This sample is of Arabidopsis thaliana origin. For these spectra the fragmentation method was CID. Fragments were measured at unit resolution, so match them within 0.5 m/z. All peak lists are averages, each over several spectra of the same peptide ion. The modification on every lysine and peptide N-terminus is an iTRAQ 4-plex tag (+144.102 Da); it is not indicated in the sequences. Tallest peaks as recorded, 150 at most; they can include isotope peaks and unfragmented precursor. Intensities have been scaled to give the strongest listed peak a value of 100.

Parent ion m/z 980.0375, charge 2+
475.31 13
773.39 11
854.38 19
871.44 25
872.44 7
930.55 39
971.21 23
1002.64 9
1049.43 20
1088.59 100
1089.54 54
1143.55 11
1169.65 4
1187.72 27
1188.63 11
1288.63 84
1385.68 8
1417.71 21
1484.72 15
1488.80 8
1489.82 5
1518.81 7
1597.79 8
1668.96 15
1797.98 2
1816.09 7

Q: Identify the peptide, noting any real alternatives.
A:
1) YYAETVSALNEVLAK | 0.99

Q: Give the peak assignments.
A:
475.31 y3
854.38 b6-NH3
871.44 b6
872.44 b6 iso1
930.55 y7
971.21 parent-H2O++
1088.59 y9
1089.54 y9 iso1
1169.65 y10-H2O
1187.72 y10
1188.63 y10 iso1
1288.63 y11
1385.68 b11
1417.71 y12
1484.72 b12
1488.80 y13
1489.82 y13 iso1
1597.79 b13
1668.96 b14

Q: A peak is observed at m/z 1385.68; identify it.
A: m/z 1385.68 is b11: the first 11 residues (YYAETVSALNE), charge 1+.

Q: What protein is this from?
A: Oxygen-evolving enhancer protein 3-1, chloroplastic (PSBQ1, Q9XFT3), residues 208 to 222.

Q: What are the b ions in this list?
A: b6, b11, b12, b13 and b14.

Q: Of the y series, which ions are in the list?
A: y3, y7, y9, y10, y11, y12 and y13.